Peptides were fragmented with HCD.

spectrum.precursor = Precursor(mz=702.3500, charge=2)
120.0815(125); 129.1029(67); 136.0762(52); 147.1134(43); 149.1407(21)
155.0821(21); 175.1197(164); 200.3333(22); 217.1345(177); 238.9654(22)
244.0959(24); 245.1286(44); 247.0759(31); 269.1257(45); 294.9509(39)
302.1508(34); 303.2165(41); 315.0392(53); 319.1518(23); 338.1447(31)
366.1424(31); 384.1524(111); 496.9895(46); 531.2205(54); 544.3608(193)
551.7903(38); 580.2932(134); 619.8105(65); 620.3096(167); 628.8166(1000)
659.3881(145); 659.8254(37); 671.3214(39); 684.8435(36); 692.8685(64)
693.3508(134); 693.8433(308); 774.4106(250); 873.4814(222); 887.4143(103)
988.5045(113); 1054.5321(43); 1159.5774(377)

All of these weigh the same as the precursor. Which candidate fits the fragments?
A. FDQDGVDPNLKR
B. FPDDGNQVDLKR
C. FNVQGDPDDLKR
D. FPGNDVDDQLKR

D (FPGNDVDDQLKR). Matching the b and y ions to the spectrum gives 3 for A, 6 for B, 3 for C and 13 for D.

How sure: high, 99%
Annotation: F immonium at 120.0815 | int. PG at 155.0821 | y(1) at 175.1197 | a(2) at 217.1345 | int. DQ at 244.0959 | b(2) at 245.1286 | int. PGN at 269.1257 | b(3) at 302.1508 | y(2) at 303.2165 | int. PGND at 384.1524 | b(5) at 531.2205 | y(4) at 544.3608 | y(10)²⁺ at 580.2932 | y(11)-H2O²⁺ at 619.8105 | y(11)-NH3²⁺ at 620.3096 | y(11)²⁺ at 628.8166 | y(5) at 659.3881 | prec-H2O²⁺ at 693.3508 | prec-NH3²⁺ at 693.8433 | y(6) at 774.4106 | y(7) at 873.4814 | y(8) at 988.5045 | y(10) at 1159.5774